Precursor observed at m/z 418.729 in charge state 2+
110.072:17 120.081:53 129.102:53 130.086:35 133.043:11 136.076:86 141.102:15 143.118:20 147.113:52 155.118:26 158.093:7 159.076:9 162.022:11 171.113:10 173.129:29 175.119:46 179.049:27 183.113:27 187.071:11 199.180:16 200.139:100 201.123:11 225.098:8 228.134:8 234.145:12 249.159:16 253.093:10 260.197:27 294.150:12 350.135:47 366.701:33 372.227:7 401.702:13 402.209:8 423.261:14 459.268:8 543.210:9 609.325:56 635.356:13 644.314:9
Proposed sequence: NIGEYIK
Reliability: 0.95
Also possible: none close
Modifications: none
Formula: C38H61N9O12
Monoisotopic mass: 835.4440 Da
Share of listed intensity explained: 49%
Cleavages seen: 4 of 6
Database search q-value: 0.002
From protein: Dihydroxy-acid dehydratase, mitochondrial (ILV3, P39522)
Taxon: Saccharomyces cerevisiae
Measured neutral mass: 835.443 Da
Specificity: one end was not made by the enzyme
Residues whose order the peaks leave open: N1-I2, G3-E4
Fragment matches:
  147.11 y1
  260.20 y2
  423.26 y3
  609.33 y5
  228.13 b2
  129.10 y1-H2O
  130.09 y1-NH3
  200.14 a2
  350.14 int GEY
  136.08 immonium Y

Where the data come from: The biological source of the sample is Saccharomyces cerevisiae. The sample: material: affinity-purified protein complexes from cell lysate; medium: YPD rich medium; time: grown to OD600 1.0; extract: anti-FLAG or IgG bead affinity purification, on-bead trypsin digest. Digestion of the proteins employed trypsin. Instrument = Q Exactive HF; fragmentation = HCD.